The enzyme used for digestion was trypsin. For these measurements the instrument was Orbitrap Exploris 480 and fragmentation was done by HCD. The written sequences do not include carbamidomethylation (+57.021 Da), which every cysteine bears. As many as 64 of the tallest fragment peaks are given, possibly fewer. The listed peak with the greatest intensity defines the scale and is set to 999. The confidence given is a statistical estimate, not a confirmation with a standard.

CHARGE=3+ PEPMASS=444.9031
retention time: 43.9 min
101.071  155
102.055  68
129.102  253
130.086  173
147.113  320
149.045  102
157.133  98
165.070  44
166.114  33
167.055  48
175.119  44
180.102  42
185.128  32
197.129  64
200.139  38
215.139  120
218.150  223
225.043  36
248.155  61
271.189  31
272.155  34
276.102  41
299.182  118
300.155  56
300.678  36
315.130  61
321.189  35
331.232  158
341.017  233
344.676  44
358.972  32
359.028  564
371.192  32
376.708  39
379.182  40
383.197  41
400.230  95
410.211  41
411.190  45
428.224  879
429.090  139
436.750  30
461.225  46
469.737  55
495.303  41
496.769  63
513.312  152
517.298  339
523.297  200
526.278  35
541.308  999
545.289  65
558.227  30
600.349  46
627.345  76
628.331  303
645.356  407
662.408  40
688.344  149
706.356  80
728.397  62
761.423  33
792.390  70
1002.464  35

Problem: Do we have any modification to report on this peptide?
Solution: Yes; oxidation on M6.

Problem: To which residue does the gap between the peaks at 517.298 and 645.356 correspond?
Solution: The match is glutamine (Q): gap 128.058, residue mass 128.059.

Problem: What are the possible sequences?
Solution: RAAELM[Oxidation]QADLAK
ID confidence: 99%

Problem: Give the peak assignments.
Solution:
541.308: b5
428.224: b4
645.356: y6
517.298: y5
147.113: y1
628.331: y6-NH3
129.102: y1-H2O
218.150: y2
523.297: b5-H2O
130.086: y1-NH3
331.232: y3
101.071: Q immonium
513.312: a5
688.344: b6
299.182: b3
157.133: int LA-CO
400.230: a4
627.345: y6-H2O
792.390: y7
102.055: E immonium
728.397: y7-CH4SO
315.130: int QAD
300.155: int ADL
344.676: b6(2+)
410.211: b4-H2O
276.102: int M[Oxidation]Q
200.139: y2-H2O
1002.464: b9
371.192: int ADLA
185.128: int LA
271.189: a3